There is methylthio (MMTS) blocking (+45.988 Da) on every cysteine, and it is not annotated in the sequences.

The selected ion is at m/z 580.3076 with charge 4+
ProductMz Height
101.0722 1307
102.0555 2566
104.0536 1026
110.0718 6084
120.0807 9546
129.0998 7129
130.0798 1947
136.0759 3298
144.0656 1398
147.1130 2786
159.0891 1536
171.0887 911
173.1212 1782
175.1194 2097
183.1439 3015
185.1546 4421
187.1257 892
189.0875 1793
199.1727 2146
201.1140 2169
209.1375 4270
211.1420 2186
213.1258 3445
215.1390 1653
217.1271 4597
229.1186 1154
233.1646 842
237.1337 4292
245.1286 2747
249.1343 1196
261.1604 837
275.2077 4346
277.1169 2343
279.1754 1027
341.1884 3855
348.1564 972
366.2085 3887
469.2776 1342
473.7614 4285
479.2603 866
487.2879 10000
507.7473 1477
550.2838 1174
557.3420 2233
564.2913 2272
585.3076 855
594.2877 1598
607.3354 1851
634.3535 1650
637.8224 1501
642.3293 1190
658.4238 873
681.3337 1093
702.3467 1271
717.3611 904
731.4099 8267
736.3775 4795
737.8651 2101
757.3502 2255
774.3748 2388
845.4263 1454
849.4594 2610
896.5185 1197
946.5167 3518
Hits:
#1 HVLEDYKEIFEALPFPDKK, very strong
Mods: none | Elemental formula: C110H164N24O31 | Monoisotopic mass: 2317.1994 Da | Error: +0.8 ppm | Backbone bonds with an ion: 14 of 18 | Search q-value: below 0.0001 | Precursor neutral mass: 2317.201 Da | Order taken from the database: H1-V2, L3-E4, K7-E8, P16-D17
Fragment ions: imm(E) (102.0555), imm(H) (110.0718), imm(F) (120.0807), imm(Y) (136.0759), y1 (147.1130), a2 (209.1375), int LP (211.1420), int IF-CO (233.1646), b2 (237.1337), int PF (245.1286), int IF (261.1604), y2 (275.2077), int FE (277.1169), int FEA (348.1564), y6²⁺ (366.2085), y4-H2O (469.2776), b4 (479.2603), y4 (487.2879), b8²⁺ (507.7473), b9²⁺ (564.2913), b5 (594.2877), y5 (634.3535), b10²⁺ (637.8224), b11²⁺ (702.3467), y6 (731.4099), b12²⁺ (737.8651), b6 (757.3502)

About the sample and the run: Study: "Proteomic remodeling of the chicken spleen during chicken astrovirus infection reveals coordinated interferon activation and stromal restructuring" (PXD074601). Taxon: Gallus gallus. Sample conditions: strain: specific-pathogen-free White Leghorn; material: spleen; time: 4 days post-infection. The proteins had been digested by trypsin. Data were collected on Q Exactive.